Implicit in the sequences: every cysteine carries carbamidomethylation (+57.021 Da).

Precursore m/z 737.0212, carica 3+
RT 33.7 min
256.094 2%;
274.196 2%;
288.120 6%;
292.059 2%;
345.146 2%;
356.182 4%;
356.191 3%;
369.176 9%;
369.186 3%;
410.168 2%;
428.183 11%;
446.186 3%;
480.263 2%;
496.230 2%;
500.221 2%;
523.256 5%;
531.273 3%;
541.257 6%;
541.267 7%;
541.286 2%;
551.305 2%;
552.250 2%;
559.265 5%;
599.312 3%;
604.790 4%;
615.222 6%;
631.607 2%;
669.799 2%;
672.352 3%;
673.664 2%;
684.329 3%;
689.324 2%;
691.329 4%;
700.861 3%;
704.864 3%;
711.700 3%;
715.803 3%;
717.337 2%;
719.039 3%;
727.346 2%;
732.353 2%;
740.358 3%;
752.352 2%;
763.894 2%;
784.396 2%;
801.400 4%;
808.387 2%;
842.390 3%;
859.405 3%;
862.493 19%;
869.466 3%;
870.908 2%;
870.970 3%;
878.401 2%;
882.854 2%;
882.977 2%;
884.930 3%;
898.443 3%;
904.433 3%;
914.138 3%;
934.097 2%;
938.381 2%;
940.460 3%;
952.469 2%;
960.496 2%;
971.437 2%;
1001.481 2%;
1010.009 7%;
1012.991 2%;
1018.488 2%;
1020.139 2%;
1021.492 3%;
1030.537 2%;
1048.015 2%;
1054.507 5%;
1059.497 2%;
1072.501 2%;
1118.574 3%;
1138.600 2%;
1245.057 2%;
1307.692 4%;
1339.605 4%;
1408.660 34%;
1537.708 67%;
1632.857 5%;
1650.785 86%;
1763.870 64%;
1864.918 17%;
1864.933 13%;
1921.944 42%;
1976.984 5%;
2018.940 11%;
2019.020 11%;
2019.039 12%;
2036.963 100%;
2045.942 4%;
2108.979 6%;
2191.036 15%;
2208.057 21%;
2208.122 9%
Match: TADGTLIEAEACDVGFREVR, probability 0.99
Mods: only the fixed ones
Formula: C92H149N27O34S
Calculated monoisotopic mass: 2208.0481 Da
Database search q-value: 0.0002
Source protein: Beta-galactosidase (lacZ, Q8X685)
Cleavage: one end was not made by the enzyme
Labelled peaks: {"862.493": "y7+", "604.790": "y10++", "1408.660": "y12+", "1537.708": "y13+", "1650.785": "y14+", "1763.870": "y15+", "1864.918": "y16+", "1921.944": "y17+", "2036.963": "y18+", "1054.507": "y19++", "288.120": "b3+", "345.146": "b4+", "446.186": "b5+", "559.265": "b6+", "672.352": "b7+", "801.400": "b8+", "1001.481": "b10+", "1072.501": "b11+", "960.496": "y8-NH3+", "480.263": "y8-H2O++", "952.469": "y17-H2O++", "2018.940": "y18-H2O+", "428.183": "b5-H2O+", "541.257": "b6-H2O+", "531.273": "a6+"}

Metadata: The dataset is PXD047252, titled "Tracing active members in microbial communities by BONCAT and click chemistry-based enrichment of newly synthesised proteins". The study covers Saccharomyces cerevisiae and Escherichia coli str. K-12 substr. W3110. Conditions of this sample: extract: newly synthesised protein eluate (amino acid-blocked streptavidin beads). The digesting enzyme was trypsin. Run on Bruker Daltonics timsTOF series.